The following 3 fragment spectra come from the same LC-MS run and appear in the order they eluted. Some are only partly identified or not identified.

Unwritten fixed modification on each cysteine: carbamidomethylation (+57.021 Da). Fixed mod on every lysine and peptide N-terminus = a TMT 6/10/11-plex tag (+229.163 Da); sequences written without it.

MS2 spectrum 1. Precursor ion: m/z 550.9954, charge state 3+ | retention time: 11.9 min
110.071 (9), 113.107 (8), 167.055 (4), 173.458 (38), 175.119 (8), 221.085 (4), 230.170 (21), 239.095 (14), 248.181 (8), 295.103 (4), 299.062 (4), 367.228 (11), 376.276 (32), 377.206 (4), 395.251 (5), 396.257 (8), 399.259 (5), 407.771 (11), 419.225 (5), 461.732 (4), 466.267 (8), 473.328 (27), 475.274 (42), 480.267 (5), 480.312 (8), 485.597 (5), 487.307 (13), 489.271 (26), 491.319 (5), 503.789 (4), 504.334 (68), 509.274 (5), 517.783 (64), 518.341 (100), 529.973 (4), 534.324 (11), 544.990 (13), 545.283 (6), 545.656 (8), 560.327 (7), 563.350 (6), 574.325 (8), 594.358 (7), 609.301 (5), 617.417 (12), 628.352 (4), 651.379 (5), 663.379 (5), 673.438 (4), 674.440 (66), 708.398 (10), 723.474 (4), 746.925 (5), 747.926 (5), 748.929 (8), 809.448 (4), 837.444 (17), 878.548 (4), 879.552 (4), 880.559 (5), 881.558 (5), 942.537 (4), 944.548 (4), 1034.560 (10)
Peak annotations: no ion series assigned
Possible sequences: none found

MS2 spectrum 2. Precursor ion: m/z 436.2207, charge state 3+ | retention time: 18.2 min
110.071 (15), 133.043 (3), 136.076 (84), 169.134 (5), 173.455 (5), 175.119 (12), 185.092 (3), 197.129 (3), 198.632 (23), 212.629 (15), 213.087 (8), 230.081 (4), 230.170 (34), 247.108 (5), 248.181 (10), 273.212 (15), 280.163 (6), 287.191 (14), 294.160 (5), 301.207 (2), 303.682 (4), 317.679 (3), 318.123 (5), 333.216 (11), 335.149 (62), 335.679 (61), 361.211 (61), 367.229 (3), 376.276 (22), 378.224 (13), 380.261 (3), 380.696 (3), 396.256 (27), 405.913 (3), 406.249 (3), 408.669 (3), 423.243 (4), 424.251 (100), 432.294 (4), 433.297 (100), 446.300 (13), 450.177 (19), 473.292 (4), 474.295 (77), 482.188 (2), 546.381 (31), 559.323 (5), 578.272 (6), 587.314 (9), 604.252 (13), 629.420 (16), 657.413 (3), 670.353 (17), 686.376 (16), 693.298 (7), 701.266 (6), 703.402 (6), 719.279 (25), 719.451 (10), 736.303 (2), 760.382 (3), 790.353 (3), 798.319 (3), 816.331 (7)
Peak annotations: no ion series assigned
Possible sequences: unassigned

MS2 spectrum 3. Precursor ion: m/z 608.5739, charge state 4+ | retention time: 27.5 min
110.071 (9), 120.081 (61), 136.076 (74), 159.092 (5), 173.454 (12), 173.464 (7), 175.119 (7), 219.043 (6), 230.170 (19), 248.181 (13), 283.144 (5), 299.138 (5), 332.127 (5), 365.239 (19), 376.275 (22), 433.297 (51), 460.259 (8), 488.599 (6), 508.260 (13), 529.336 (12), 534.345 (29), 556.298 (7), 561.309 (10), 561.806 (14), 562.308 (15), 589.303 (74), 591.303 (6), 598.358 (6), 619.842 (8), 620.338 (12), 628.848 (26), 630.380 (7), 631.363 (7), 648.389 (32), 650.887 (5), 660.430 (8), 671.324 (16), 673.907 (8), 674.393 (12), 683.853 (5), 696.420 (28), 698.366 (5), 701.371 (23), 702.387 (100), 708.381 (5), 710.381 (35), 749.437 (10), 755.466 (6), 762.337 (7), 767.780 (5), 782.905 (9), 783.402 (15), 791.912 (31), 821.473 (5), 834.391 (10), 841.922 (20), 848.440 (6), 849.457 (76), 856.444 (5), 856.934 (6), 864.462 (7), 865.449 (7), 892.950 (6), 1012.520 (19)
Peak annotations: no ion series assigned
Possible sequences: unassigned

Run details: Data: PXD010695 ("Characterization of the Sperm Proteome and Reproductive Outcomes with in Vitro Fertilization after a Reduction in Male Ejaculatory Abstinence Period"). The sample under study is from Homo sapiens. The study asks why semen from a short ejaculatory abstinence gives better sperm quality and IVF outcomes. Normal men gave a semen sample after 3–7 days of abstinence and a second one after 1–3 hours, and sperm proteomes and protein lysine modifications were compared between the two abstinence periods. Protein cleavage by trypsin. Setup: Orbitrap Fusion, HCD.